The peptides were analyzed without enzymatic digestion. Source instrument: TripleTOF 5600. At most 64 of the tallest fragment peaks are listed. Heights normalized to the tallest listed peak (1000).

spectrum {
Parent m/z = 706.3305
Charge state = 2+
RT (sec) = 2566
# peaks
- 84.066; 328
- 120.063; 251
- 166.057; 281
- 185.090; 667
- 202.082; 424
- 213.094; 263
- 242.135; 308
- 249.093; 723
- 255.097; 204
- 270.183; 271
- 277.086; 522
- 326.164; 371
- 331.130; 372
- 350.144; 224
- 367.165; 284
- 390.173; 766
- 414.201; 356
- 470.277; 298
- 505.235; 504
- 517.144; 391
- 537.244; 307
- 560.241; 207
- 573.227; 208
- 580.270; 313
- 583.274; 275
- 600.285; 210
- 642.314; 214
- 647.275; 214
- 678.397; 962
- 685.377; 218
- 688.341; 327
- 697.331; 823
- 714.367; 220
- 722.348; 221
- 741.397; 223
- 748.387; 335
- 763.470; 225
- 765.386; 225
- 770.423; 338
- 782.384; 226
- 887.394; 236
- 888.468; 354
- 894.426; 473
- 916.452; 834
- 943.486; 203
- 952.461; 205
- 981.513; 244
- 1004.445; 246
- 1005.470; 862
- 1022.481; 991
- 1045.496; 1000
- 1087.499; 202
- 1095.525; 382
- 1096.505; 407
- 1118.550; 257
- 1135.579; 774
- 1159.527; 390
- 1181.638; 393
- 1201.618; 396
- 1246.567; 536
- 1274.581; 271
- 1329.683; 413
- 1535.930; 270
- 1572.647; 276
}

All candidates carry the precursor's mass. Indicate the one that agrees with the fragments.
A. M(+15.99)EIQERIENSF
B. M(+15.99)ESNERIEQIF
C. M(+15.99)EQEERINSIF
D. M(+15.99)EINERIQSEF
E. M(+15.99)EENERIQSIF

Option A, M(+15.99)EIQERIENSF. For the b and y ions, the match counts are 13 for A, 3 for B, 3 for C, 5 for D and 3 for E.

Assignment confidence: almost certain
What each peak is: b8 = 1045.496, y8 = 1022.481, y8-NH3 = 1005.470, b7 = 916.452, precursor-H2O²⁺ = 697.331, y9 = 1135.579, b3 = 390.173, a2 = 249.093, b10 = 1246.567, b2 = 277.086, y7 = 894.426, internal NS = 202.082, b9 = 1159.527, b9²⁺ = 580.270, y3 = 367.165, b5-CH4SO = 583.274, y9-NH3 = 1118.550, y6 = 765.386, b5 = 647.275